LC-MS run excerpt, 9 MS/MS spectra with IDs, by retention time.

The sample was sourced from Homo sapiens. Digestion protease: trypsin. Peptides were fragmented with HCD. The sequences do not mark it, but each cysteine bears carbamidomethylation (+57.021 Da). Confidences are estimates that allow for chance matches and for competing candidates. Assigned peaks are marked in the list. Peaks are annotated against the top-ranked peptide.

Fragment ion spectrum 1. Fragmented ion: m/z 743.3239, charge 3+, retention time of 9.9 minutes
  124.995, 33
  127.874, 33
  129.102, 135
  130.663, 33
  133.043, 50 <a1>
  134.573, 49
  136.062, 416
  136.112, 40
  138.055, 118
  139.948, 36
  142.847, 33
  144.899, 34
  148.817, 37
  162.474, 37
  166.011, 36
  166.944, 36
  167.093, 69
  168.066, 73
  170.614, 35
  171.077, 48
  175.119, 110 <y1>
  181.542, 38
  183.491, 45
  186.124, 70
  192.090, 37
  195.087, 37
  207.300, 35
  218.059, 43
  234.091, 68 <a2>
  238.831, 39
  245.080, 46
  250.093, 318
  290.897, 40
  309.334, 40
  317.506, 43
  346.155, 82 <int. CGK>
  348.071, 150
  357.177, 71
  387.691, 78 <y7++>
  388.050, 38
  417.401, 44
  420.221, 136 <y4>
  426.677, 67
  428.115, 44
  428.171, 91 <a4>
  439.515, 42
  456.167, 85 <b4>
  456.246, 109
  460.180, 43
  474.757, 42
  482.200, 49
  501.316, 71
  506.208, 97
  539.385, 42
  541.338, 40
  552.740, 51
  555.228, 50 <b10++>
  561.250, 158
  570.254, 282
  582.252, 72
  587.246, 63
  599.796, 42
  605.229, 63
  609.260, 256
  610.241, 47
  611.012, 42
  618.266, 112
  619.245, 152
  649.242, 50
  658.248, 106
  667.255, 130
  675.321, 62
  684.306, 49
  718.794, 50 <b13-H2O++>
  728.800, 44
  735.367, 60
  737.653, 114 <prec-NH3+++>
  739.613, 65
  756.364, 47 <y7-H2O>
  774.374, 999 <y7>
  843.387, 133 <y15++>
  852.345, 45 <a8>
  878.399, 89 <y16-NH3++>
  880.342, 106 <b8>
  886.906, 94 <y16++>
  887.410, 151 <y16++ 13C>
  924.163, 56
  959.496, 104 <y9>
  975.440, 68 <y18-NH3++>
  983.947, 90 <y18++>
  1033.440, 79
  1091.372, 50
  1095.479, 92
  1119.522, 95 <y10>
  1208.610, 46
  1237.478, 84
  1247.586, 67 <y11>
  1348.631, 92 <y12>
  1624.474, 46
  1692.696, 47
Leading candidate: CTGHSAEHTQCGKPQESTGR, 99%
Modified residues: only the fixed ones | Chemical formula: C86H138N32O34S2 | Theoretical neutral mass: 2226.9495 Da | Matched intensity: 36% | From protein: BRCA1-A complex subunit RAP80 (UIMC1, Q96RL1) | Observed mass: 2226.950 Da

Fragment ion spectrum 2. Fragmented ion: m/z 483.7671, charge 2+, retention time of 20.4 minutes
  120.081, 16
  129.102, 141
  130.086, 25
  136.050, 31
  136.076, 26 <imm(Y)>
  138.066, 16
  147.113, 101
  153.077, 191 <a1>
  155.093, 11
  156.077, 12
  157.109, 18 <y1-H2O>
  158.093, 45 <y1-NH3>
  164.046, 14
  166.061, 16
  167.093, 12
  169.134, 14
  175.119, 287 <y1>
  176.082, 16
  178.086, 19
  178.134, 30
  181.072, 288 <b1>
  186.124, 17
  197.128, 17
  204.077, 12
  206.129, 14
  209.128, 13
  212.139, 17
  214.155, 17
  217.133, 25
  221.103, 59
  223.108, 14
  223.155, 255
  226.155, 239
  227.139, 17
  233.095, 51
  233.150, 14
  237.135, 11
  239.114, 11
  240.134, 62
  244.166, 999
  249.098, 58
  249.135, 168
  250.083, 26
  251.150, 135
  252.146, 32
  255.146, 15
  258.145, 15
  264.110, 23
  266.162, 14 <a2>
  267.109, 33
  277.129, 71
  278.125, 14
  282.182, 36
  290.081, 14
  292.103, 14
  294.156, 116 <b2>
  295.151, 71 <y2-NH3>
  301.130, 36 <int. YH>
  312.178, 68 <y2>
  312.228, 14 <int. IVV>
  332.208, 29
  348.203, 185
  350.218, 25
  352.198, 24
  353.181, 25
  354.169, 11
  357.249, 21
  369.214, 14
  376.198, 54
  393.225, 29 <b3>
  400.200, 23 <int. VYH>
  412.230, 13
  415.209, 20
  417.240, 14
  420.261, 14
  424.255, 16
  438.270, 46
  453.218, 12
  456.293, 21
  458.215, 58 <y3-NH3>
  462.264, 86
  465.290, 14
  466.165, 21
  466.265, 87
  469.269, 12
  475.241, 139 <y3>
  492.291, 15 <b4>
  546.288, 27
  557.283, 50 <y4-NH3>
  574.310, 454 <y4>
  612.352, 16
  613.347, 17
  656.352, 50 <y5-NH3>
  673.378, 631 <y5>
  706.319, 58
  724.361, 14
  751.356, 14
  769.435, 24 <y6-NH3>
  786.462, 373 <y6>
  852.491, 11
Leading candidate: (carb)-HIVVYHR, 99%
Modified residues: carbamylation on the N-terminus | Chemical formula: C44H67N15O10 | Theoretical neutral mass: 965.5195 Da | Matched intensity: 44% | From protein: Carnitine O-palmitoyltransferase 1, liver isoform (CPT1A, P50416) | Observed mass: 965.520 Da

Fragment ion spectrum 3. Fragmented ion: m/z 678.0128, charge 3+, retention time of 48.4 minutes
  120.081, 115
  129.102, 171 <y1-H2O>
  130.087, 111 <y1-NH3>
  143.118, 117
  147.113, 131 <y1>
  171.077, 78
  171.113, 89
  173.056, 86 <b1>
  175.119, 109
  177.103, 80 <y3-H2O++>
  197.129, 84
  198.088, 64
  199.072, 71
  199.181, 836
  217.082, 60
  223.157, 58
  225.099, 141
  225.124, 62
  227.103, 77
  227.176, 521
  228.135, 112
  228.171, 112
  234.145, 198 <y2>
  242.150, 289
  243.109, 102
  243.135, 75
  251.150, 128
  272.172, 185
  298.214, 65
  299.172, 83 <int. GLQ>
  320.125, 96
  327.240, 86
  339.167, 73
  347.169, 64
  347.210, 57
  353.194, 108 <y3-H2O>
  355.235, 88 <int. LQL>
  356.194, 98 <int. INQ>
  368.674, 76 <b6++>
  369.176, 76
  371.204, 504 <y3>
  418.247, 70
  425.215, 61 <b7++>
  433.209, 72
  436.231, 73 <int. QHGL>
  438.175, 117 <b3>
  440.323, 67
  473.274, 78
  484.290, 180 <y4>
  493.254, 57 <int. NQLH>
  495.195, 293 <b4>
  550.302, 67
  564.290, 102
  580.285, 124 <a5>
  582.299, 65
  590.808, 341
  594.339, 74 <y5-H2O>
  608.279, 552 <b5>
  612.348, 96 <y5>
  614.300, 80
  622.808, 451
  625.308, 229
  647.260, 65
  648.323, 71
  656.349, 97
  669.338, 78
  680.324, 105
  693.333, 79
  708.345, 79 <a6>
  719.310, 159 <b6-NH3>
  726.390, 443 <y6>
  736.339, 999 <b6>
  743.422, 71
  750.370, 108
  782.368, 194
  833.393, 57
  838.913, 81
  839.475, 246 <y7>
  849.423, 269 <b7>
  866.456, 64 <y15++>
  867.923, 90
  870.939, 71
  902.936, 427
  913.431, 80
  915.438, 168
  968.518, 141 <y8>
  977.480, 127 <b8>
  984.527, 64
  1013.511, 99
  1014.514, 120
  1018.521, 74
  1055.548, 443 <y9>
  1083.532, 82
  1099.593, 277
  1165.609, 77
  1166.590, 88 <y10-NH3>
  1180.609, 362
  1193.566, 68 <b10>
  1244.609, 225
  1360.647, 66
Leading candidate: (carb)-EQHGLQLQSEINQLHSK, 99%
Modified residues: carbamylation on the N-terminus | Chemical formula: C85H138N28O30 | Theoretical neutral mass: 2031.0134 Da | Matched intensity: 42% | From protein: Early endosome antigen 1 (EEA1, Q15075) | Observed mass: 2031.017 Da

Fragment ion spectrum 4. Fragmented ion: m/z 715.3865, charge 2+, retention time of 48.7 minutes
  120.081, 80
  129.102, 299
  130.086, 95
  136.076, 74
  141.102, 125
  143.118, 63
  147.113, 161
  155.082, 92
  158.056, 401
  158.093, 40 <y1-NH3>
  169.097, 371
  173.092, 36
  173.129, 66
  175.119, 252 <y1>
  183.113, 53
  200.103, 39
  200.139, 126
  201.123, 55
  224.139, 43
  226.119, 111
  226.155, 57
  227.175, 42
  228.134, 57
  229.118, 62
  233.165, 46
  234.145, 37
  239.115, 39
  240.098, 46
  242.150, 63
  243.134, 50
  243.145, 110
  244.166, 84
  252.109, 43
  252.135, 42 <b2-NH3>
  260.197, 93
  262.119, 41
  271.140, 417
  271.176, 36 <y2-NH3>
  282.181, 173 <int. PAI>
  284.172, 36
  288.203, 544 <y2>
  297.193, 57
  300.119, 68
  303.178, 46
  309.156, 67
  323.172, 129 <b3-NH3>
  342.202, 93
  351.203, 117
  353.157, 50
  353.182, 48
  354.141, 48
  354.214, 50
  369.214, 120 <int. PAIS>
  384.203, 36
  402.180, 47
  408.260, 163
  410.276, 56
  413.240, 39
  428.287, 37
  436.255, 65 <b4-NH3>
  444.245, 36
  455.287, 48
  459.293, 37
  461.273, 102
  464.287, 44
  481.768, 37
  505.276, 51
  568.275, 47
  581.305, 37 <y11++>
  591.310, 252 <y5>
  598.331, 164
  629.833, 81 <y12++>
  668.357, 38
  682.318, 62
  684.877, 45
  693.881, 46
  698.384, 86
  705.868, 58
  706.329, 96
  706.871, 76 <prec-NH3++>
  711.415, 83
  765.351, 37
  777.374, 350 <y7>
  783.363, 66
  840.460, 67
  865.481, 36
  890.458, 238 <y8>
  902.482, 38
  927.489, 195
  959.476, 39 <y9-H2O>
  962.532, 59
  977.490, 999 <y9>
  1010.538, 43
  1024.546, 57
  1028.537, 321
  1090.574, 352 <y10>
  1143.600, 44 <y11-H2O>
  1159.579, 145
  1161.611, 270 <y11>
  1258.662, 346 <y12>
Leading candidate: (carb)-KPAISLADSTDLR, 99%
Modified residues: carbamylation on the N-terminus | Chemical formula: C60H104N18O22 | Theoretical neutral mass: 1428.7573 Da | Matched intensity: 40% | From protein: Striatin-interacting protein 1 (STRIP1, Q5VSL9) | Observed mass: 1428.758 Da

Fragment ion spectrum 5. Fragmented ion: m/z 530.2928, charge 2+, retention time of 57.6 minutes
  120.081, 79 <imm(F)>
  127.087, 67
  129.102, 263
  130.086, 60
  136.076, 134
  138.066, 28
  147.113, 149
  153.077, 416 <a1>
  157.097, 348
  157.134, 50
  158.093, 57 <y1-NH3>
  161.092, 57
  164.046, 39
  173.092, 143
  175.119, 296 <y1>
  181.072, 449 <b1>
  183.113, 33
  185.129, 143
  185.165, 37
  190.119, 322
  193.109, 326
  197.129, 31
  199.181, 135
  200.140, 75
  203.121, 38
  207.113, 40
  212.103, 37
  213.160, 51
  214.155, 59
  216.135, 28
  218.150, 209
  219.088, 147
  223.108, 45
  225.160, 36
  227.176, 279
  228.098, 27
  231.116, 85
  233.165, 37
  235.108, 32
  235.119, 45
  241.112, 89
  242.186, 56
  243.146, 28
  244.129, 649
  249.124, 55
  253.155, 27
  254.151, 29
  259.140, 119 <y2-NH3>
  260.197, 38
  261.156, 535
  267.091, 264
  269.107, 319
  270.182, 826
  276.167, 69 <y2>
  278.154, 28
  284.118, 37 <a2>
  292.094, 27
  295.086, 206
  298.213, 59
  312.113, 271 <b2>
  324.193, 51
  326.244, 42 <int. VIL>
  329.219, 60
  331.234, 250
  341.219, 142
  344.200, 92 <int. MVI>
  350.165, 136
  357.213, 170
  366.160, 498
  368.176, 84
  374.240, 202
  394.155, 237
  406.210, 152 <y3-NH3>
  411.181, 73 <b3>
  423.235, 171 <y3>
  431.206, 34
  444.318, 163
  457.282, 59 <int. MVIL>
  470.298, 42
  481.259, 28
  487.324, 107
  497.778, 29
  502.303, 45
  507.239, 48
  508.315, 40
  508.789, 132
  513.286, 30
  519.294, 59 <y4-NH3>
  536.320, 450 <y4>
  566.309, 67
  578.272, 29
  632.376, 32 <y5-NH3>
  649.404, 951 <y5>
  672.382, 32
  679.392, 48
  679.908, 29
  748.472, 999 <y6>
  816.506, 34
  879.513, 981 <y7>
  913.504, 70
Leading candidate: (carb)-HMVILFTR, 99%
Modified residues: carbamylation on the N-terminus | Chemical formula: C48H78N14O11S | Theoretical neutral mass: 1058.5695 Da | Matched intensity: 38% | From protein: GTPase IMAP family member 7 (GIMAP7, Q8NHV1) | Observed mass: 1058.571 Da

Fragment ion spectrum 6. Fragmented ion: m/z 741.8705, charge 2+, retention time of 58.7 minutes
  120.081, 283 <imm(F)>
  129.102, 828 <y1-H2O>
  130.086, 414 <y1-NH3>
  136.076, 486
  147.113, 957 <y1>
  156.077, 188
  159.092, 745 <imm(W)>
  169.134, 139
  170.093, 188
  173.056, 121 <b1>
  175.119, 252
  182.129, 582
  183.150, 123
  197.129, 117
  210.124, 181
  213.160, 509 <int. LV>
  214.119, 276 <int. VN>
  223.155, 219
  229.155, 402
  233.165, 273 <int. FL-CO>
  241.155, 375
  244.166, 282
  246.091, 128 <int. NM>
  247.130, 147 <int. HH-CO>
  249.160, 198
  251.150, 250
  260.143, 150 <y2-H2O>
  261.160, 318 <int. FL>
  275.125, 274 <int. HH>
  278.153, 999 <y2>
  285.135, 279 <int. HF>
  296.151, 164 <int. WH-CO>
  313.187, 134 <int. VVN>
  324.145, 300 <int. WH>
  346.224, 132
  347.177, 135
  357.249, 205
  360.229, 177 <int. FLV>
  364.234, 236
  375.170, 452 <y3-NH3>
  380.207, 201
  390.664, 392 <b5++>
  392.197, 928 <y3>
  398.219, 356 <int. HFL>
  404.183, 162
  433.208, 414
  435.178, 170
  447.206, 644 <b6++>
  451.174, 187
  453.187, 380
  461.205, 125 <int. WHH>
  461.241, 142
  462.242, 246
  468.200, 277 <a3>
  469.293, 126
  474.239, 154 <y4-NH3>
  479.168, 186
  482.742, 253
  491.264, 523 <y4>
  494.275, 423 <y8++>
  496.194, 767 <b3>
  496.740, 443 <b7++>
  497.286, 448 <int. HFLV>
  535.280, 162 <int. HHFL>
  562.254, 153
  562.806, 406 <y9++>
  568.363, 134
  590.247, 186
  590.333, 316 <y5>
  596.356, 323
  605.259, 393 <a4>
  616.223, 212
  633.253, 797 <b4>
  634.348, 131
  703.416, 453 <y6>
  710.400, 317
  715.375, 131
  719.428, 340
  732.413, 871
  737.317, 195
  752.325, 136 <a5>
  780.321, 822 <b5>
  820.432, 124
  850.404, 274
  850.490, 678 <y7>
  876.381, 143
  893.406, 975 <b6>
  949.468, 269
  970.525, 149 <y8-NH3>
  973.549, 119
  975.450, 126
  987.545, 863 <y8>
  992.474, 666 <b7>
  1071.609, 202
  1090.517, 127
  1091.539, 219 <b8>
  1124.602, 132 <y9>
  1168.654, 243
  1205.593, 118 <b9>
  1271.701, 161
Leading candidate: (carb)-EWHHFLVVNMK, 99%
Modified residues: carbamylation on the N-terminus | Chemical formula: C69H99N19O16S | Theoretical neutral mass: 1481.7238 Da | Matched intensity: 63% | From protein: Phosphatidylethanolamine-binding protein 1 (PEBP1, P30086) | Observed mass: 1481.726 Da

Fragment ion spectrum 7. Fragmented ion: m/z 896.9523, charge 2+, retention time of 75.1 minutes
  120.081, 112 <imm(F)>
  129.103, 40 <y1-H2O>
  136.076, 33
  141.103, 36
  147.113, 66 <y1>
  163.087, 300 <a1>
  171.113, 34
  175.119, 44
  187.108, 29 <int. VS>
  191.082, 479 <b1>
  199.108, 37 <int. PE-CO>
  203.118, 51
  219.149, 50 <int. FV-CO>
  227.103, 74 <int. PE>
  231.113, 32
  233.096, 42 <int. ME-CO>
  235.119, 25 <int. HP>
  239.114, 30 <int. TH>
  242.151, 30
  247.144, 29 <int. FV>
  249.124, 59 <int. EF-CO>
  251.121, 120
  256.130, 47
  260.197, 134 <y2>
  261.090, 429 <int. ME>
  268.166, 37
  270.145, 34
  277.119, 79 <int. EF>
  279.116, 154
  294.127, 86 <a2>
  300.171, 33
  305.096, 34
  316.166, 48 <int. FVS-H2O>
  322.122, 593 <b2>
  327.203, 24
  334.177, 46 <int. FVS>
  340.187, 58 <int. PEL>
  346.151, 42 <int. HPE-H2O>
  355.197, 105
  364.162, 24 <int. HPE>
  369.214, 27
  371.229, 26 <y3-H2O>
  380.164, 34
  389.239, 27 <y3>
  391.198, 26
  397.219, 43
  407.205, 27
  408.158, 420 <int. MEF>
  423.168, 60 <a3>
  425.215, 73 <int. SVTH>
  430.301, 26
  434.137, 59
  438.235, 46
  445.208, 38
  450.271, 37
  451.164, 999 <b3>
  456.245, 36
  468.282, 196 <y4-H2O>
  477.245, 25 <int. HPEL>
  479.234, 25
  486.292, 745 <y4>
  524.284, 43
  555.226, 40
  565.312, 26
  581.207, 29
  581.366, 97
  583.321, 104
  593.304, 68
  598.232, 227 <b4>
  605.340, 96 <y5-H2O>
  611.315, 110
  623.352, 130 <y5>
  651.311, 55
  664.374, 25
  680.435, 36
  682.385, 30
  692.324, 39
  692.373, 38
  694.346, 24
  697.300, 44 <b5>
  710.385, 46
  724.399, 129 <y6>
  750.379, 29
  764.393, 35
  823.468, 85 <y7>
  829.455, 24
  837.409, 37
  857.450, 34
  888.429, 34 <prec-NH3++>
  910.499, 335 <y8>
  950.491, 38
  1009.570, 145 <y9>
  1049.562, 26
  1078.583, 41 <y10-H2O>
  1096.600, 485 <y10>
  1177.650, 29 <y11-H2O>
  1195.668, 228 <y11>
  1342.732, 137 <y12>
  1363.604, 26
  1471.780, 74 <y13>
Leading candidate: (carb)-FMEFVSVSVTHPELK, 99%
Modified residues: carbamylation on the N-terminus | Chemical formula: C82H125N19O24S | Theoretical neutral mass: 1791.8866 Da | Matched intensity: 77% | From protein: Endoplasmic reticulum aminopeptidase 1 (ERAP1, Q9NZ08) | Observed mass: 1791.890 Da

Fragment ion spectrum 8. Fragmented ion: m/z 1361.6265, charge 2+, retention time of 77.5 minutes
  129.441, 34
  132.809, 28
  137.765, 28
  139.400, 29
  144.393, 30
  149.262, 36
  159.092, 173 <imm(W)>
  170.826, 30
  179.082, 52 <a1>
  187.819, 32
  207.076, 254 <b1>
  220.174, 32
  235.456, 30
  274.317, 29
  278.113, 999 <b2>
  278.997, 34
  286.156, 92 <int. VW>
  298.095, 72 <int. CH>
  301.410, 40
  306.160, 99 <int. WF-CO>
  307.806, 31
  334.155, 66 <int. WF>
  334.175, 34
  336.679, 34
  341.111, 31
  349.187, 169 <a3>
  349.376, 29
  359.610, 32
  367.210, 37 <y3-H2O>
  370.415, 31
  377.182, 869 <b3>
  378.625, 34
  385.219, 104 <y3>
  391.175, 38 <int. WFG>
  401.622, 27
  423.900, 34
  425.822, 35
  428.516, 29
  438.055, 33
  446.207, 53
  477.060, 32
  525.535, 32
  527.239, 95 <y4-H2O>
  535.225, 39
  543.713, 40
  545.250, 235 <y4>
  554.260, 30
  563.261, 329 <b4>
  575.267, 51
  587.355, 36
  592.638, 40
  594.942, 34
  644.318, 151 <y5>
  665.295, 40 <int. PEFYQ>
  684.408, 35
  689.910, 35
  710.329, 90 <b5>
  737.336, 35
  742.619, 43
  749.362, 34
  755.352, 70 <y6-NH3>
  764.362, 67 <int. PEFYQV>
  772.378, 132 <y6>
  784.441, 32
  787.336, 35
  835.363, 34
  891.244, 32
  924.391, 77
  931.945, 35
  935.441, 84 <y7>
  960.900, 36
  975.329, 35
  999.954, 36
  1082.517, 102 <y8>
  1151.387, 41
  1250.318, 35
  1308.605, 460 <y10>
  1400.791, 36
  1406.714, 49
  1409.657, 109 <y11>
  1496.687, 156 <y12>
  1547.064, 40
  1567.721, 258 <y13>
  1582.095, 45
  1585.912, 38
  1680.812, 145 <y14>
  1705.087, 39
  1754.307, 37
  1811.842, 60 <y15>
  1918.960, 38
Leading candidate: (carb)-YAVWFGGSMLASTPEFYQVCHTK, 99%
Modified residues: carbamylation on the N-terminus | Chemical formula: C125H176N30O35S2 | Theoretical neutral mass: 2721.2356 Da | Matched intensity: 72% | From protein: Actin-related protein 3 (ACTR3, P61158) | Observed mass: 2721.238 Da

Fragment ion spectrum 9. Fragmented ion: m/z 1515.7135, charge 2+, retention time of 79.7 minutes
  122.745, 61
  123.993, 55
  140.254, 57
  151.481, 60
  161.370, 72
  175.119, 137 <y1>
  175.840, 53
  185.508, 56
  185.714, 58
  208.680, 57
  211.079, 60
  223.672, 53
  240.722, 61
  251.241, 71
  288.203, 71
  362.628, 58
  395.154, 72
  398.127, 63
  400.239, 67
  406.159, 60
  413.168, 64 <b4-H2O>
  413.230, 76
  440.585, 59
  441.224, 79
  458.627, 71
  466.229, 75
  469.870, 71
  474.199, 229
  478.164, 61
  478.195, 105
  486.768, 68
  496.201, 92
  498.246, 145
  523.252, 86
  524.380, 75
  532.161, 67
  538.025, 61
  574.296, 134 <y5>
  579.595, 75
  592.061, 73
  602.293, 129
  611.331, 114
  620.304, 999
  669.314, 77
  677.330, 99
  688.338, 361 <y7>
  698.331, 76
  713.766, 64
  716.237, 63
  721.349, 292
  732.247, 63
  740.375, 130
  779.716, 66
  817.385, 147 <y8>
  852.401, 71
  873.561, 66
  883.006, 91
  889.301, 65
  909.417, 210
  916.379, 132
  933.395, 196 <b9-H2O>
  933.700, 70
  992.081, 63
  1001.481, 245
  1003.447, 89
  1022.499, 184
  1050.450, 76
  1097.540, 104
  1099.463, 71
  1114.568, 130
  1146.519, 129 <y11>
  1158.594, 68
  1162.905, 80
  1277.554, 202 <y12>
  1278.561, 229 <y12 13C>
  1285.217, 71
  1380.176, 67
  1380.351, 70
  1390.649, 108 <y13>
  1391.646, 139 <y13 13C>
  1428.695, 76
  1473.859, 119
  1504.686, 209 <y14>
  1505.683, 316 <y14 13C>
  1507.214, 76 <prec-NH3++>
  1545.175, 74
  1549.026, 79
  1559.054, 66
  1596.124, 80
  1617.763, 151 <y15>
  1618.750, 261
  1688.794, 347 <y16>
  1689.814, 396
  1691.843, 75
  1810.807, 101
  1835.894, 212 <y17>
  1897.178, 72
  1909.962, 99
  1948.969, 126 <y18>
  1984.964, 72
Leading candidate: EEATTFSNAMLFALNIMNSQEGGPSSQR, 90%
Modified residues: none | Chemical formula: C127H200N36O46S2 | Theoretical neutral mass: 3029.3859 Da | Matched intensity: 28% | From protein: Ena/VASP-like protein (EVL, Q9UI08) | Observed mass: 3029.412 Da